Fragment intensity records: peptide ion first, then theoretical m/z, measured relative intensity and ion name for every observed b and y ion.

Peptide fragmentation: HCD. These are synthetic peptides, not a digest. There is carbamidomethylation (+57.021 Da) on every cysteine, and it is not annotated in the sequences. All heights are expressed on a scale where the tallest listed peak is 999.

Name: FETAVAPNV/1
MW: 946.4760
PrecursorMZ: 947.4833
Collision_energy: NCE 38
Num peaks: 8
118.086 20 y1
232.129 450 y2
277.118 839 b2
329.182 999 y3
378.166 509 b3
400.219 160 y4
449.203 190 b4
548.271 30 b5

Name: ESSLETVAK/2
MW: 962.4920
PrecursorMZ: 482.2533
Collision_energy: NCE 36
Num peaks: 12
147.113 410 y1
217.082 70 b2
218.150 999 y2
304.114 10 b3
317.218 300 y3
330.700 20 y6++
417.198 20 b4
418.266 669 y4
547.309 999 y5
660.393 280 y6
747.425 250 y7
834.457 80 y8

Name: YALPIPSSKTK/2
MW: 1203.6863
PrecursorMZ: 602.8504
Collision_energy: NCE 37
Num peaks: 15
147.113 20 y1
235.108 759 b2
248.160 30 y2
324.190 70 y6++
348.192 30 b3
376.255 40 y3
429.258 30 y8++
445.245 30 b4
463.287 60 y4
485.800 20 y9++
550.320 40 y5
647.372 999 y6
760.456 60 y7
857.509 350 y8
970.593 30 y9

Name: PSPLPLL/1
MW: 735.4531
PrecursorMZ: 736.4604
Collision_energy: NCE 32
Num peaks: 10
185.092 140 b2
245.186 70 y2
282.145 140 b3
342.239 999 y3
395.229 440 b4
455.323 50 y4
492.282 70 b5
552.376 220 y5
605.366 50 b6
639.408 40 y6

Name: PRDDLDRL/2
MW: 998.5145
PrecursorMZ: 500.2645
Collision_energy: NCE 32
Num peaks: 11
132.102 111 y1
254.161 333 b2
288.203 777 y2
369.188 111 b3
403.230 222 y3
434.717 444 b7++
451.738 111 y7++
484.215 666 b4
516.314 444 y4
712.326 999 b6
746.368 555 y6

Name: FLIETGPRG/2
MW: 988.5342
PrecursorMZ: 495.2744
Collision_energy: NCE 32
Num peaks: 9
261.160 350 b2
329.193 30 y3
365.198 10 y7++
374.244 20 b3
386.215 120 y4
487.262 420 y5
616.305 599 y6
729.389 999 y7
842.473 110 y8

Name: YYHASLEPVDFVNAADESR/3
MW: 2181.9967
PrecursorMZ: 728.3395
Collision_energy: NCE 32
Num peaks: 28
175.119 50 y1
262.151 170 y2
327.134 10 b2
391.194 210 y3
432.698 20 b7++
464.193 140 b3
481.224 160 b8++
506.221 160 y4
530.759 20 b9++
535.230 110 b4
577.258 380 y5
588.272 80 b10++
622.262 70 b5
648.295 290 y6
660.315 20 y12++
661.806 40 b11++
735.346 120 b6
762.338 999 y7
803.880 20 b14++
861.406 260 y8
864.389 589 b7
961.441 10 b8
1008.474 120 y9
1060.510 50 b9
1123.501 220 y10
1175.537 250 b10
1222.570 30 y11
1322.605 90 b11

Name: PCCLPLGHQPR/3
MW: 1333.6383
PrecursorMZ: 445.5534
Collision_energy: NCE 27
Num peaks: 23
175.119 100 y1
258.091 230 b2
269.148 400 y4++
272.172 310 y2
297.659 190 y5++
354.201 50 y6++
400.230 340 y3
402.727 509 y7++
418.121 250 b3
459.269 100 y8++
468.215 80 b8++
531.205 859 b4
537.289 240 y4
539.285 240 y9++
594.311 999 y5
619.300 480 y10++
628.258 100 b5
707.395 230 y6
741.342 30 b6
798.364 120 b7
804.448 799 y7
917.532 80 y8
935.423 20 b8

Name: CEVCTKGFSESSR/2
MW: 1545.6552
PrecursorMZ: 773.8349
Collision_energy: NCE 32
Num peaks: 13
175.119 220 y1
290.081 829 b2
349.183 190 y3
389.149 529 b3
565.258 250 y5
579.764 200 y10++
629.298 390 y11++
712.326 100 y6
769.348 999 y7
897.442 480 y8
998.490 589 y9
1158.521 719 y10
1257.589 320 y11

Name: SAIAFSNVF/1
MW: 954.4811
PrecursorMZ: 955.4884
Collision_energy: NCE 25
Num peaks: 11
265.155 30 y2
272.160 150 b3
343.198 320 b4
466.230 40 y4
490.266 280 b5
577.298 150 b6
613.298 100 y5
684.335 80 y6
691.341 220 b7
790.409 999 b8
797.419 40 y7

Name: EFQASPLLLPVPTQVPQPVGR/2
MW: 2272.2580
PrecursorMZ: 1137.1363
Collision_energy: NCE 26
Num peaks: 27
175.119 10 y1
232.140 50 y2
405.177 50 b3
428.262 80 y4
476.214 50 b4
563.246 110 b5
637.864 20 y12++
653.373 270 y6
660.299 10 b6
694.406 20 y13++
752.441 30 y7
773.383 50 b7
856.017 110 y16++
880.500 10 y8
886.467 160 b8
899.533 20 y17++
981.548 70 y9
999.551 250 b9
1078.600 290 y10
1177.669 20 y11
1195.672 30 b11
1274.722 999 y12
1387.806 240 y13
1500.890 50 y14
1620.900 20 b15
1711.026 130 y16
1798.058 20 y17

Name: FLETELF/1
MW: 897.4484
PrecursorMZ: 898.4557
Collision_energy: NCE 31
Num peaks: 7
166.086 190 y1
261.160 999 b2
279.170 400 y2
390.202 719 b3
491.250 360 b4
620.293 330 b5
733.377 110 b6

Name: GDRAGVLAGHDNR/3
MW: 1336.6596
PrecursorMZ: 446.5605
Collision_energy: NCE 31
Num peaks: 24
175.119 290 y1
271.128 529 y4++
278.646 30 b6++
289.162 609 y2
299.638 410 y5++
329.157 40 b3
335.157 280 y6++
391.699 120 y7++
399.217 20 b9++
400.194 140 b4
404.189 390 y3
441.233 90 y8++
457.215 180 b5
467.746 40 b10++
469.744 80 y9++
505.262 110 y10++
525.260 240 b11++
541.248 220 y4
556.284 999 b6
598.269 789 y5
669.306 509 y6
740.405 120 b8
782.390 70 y7
797.426 280 b9

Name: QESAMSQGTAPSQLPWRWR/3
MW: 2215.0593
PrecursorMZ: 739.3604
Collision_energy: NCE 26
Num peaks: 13
258.108 155 b2
400.719 22 y5++
547.218 22 b5
613.333 178 y9++
648.852 111 y10++
699.375 89 y11++
727.886 755 y12++
791.916 333 y13++
835.432 999 y14++
900.952 355 y15++
936.470 133 y16++
979.986 599 y17++
1044.508 89 y18++